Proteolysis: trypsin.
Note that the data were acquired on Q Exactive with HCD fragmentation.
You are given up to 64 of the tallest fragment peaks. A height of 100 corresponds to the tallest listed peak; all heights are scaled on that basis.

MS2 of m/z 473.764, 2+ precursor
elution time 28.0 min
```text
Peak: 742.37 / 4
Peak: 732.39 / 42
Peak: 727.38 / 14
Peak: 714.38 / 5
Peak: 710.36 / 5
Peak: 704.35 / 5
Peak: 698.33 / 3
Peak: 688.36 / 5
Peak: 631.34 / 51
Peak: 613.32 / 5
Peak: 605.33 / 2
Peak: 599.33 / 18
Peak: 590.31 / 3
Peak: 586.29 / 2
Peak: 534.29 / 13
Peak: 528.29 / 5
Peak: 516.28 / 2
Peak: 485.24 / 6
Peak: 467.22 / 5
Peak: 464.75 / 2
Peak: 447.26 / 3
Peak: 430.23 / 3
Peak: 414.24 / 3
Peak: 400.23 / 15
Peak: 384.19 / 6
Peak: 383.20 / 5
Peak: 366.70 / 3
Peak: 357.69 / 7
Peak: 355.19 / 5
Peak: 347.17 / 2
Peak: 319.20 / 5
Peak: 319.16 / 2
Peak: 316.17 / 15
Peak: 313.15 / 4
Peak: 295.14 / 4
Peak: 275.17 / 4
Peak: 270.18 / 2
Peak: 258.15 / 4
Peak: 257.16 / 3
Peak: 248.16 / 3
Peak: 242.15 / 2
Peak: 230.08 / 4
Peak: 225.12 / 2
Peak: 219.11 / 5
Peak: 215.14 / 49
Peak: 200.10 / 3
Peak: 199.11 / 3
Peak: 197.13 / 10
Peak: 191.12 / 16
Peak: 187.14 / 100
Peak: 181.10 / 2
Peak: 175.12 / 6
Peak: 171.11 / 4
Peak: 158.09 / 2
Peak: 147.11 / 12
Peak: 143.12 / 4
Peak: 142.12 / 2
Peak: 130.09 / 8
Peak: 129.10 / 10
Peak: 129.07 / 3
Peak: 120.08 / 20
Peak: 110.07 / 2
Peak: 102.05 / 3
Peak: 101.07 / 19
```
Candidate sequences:
* TLTPSQATK [0.99]
Elemental formula: C40H71N11O15; Calculated mass: 945.5131 Da; Observed mass: 945.513 Da; Stretches of unproven order: T1-L2
What each peak is:
101.07 → immonium Q
129.10 → y1-H2O+
130.09 → y1-NH3+
147.11 → y1+
171.11 → int(TP-CO)
181.10 → int(TP-H2O)
187.14 → a2+
197.13 → b2-H2O+
199.11 → int(TP)
200.10 → int(QA)
215.14 → b2+
248.16 → y2+
295.14 → int(PSQ-H2O)
313.15 → int(PSQ)
316.17 → y6++
319.20 → y3+
357.69 → y7-H2O++
366.70 → y7++
384.19 → int(PSQA)
430.23 → y4-NH3+
447.26 → y4+
464.75 → p-H2O++
485.24 → int(PSQAT)
516.28 → y5-H2O+
534.29 → y5+
631.34 → y6+
714.38 → y7-H2O+
732.39 → y7+